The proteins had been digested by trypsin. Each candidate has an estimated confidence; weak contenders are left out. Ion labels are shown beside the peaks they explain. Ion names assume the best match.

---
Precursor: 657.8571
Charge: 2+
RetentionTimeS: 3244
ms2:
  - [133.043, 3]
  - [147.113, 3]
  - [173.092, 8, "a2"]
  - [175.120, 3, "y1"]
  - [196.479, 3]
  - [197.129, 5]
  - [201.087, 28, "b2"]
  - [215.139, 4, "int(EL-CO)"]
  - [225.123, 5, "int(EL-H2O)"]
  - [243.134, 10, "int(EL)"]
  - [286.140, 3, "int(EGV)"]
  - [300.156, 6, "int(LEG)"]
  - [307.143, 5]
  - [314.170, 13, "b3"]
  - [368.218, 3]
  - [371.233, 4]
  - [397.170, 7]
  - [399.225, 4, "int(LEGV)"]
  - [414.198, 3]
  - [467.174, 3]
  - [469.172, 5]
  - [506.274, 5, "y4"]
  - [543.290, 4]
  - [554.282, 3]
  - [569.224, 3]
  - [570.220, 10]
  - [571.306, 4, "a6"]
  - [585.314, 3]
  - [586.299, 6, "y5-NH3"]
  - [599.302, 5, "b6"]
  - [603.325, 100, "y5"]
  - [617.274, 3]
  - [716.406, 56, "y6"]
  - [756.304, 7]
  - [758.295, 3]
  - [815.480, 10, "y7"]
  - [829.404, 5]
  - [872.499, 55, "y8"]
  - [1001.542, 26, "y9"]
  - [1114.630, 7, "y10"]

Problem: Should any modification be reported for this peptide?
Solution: Negative.

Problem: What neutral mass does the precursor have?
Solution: Applying (m/z − 1.00728) × 2 yields 1313.700 Da.

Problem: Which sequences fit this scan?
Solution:
* AELEGVLPPAYR (near certain, 99%)